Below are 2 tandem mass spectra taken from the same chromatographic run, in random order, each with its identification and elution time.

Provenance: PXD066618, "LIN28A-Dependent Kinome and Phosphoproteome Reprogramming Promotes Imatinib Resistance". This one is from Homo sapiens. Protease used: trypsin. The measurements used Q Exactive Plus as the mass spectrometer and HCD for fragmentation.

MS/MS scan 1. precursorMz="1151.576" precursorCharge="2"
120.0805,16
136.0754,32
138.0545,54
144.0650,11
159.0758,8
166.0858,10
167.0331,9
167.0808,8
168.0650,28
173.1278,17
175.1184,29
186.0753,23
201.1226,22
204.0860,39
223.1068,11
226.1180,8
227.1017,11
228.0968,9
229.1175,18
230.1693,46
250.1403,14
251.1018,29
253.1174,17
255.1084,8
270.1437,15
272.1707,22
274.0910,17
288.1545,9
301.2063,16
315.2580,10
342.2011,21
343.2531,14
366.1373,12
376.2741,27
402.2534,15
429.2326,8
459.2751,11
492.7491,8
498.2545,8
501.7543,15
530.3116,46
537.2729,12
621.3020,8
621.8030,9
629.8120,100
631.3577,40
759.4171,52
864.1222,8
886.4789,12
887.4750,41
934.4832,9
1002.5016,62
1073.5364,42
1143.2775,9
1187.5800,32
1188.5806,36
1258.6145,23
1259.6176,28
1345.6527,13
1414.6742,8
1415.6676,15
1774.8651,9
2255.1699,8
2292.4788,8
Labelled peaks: 166.09: y1 +F, 253.12: y2 +S, 1415.67: y13, 301.21: b1 +[TMT6plex]-A, 402.25: b2 +T, 459.28: b3 +G, 530.31: b4 +A, 631.36: b5 +T, 759.42: b6 +Q, 887.48: b7 +Q, 1002.50: b8 +D, 1073.54: b9 +A, 1187.58: b10 +N, 1258.61: b11 +A, 1345.65: b12 +S, 1414.67: b13-H2O, 270.14: int. SSL-H2O, 288.15: int. SSL, 342.20: int. LLD, 429.23: int. SLLD, 120.08: immonium F, 136.08: immonium Y, 230.17: whole tag, 1188.58: b10 M+1, 1259.62: b11 M+1
Peptide candidates:
1. [TMT6plex]-ATGATQQDANASSLLDIYSF (confidence 0.99)
RT (min): 139.1

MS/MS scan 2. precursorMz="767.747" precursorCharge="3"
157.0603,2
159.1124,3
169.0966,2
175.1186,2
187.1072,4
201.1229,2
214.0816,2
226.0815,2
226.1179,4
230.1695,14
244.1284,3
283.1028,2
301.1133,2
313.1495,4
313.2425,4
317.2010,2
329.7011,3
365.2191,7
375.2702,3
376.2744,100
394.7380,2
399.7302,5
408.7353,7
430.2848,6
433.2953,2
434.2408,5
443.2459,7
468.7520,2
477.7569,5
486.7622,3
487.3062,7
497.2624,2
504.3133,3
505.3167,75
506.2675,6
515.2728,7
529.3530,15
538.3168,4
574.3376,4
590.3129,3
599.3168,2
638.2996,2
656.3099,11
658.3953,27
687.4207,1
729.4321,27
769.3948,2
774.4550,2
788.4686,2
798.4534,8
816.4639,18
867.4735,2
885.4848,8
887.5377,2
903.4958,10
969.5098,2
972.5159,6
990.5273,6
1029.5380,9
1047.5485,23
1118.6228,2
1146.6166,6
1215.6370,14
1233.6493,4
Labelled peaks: 376.27: y1 +K[TMT6plex], 505.32: y2 +E, 656.31: y3 +C[Trioxidation], 769.39: y4 +L, 969.51: y6 +LS, 317.20: b1 +[TMT6plex]-S, 430.28: b2 +L, 529.35: b3 +V, 658.40: b4 +E, 729.43: b5 +A, 816.46: b6 +S, 903.50: b7 +S, 990.53: b8 +S, 1047.55: b9 +G, 1146.62: b10 +V, 1233.65: b11 +S, 487.31: y2-H2O, 638.30: y3-H2O, 798.45: b6-H2O, 885.48: b7-H2O, 972.52: b8-H2O, 1029.54: b9-H2O, 1215.64: b11-H2O, 788.47: a6, 1118.62: a10, 159.11: int. VS-CO, 169.10: int. VS-H2O, 187.11: int. VS, 201.12: int. LS, 226.12: int. SGV-H2O, 244.13: int. SGV, 230.17: whole tag
Peptide candidates:
1. [TMT6plex]-SLVEASSSGVSVLSLC[Trioxidation]EK[TMT6plex] (confidence 0.90)
RT (min): 121.6